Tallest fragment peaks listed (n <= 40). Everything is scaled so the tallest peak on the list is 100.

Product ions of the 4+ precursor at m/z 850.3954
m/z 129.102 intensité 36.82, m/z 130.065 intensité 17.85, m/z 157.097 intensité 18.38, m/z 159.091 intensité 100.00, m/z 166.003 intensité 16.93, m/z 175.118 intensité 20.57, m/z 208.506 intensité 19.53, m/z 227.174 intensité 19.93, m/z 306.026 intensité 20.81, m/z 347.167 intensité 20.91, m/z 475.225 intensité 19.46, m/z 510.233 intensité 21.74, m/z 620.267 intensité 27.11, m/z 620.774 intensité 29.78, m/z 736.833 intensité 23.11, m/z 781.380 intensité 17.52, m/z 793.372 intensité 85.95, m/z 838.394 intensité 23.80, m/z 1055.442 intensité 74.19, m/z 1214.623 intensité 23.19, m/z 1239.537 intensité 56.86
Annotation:
ion	m/z
y1+ +R	175.118
y3+ +GD	347.167
y4+ +Y	510.233
y7+ +GTL	781.380
y8+ +G	838.394
y10+ +GC(cam)	1055.442
y12+ +PS	1239.537
y12++	620.267
b13++	736.833
b14++ +I	793.372
b9-H2O++	475.225
internal II	227.174
W immonium	159.091
y12++ iso1	620.774
Peptide matches:
1) FKSDSVTSDRGYEIIWTSSPSGC(cam)GGTLYGDR: 90%
Modifications: carbamidomethylation on C23
Theoretical neutral mass: 3397.5521 Da
Precursor error: +0.1 ppm
Explained intensity: 78%
Source protein: Cubilin (CUBN, O60494)
Protein's organism: Homo sapiens
Neutral mass: 3397.552 Da

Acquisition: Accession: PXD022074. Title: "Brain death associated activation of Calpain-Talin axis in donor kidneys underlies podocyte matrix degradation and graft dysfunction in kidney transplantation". Organism: Homo sapiens. The sample was digested using trypsin. The mass spectrometer used for acquisition was Q Exactive HF.